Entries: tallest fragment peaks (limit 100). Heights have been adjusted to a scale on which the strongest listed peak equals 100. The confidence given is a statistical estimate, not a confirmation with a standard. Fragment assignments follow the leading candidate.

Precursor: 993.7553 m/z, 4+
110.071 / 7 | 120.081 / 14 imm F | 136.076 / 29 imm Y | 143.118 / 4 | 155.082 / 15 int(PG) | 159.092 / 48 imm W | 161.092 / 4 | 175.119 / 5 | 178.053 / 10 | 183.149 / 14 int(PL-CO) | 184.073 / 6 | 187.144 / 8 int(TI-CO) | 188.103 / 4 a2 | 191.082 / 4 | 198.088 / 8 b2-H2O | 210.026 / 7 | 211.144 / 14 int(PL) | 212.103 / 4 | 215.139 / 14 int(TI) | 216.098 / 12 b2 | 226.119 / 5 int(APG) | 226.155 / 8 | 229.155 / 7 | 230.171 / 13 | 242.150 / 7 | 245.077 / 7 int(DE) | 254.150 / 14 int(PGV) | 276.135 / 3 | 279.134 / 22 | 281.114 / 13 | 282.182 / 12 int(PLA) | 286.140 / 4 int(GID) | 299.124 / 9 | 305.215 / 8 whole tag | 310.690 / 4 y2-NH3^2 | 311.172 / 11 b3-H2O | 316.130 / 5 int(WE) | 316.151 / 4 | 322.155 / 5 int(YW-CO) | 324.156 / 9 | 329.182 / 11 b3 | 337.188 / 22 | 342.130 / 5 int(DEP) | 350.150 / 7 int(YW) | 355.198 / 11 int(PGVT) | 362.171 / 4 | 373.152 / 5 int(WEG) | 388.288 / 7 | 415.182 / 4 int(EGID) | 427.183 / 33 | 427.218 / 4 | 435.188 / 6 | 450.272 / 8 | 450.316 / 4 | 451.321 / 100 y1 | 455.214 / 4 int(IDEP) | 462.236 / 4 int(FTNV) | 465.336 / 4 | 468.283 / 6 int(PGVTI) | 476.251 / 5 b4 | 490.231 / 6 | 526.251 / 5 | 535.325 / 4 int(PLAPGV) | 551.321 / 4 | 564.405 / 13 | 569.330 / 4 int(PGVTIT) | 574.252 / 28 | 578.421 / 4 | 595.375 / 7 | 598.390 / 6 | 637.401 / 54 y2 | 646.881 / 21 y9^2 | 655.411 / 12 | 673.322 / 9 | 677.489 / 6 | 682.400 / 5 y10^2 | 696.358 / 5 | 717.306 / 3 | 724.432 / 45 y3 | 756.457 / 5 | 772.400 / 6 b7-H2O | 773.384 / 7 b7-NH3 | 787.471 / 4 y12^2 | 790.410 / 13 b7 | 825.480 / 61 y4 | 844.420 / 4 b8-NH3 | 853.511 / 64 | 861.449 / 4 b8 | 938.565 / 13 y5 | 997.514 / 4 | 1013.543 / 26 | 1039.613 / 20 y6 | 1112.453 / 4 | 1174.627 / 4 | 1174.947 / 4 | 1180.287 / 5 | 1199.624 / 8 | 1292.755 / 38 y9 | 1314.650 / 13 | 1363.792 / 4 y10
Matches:
* NTIFTNVAETSDGGVYWEGIDEPLAPGVTITSWK[TMTpro]: 0.90
Modified residues: a TMTpro tag on K34
Chemical formula: C174[13C]7H272N40[15N]2O58
Calculated monoisotopic mass: 3970.9801 Da
Explained intensity: 60%
Backbone bonds with an ion: 14 of 33
Source protein: Phosphoenolpyruvate carboxykinase, cytosolic [GTP] (Pck1, Q9Z2V4)
Protein positions: 354-387
Taxon: Mus musculus
Stretches of unproven order: N1-T2, T5-V7, E9-E22, P23-L24, P26-V28

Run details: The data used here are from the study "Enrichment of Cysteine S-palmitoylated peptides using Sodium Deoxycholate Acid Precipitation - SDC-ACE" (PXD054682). The study's record names Acyrthosiphon pisum and Mus musculus. The study introduces SDC-ACE, an enrichment method for S-palmitoylated peptides based on their co-precipitation with sodium deoxycholate under acidic conditions. It is applied to mouse brain, to six mouse tissues compared by TMTpro labelling, and to brains of diabetic db/db mice versus wild type. Digestion of the proteins employed trypsin. The technique used to fragment the peptides was HCD.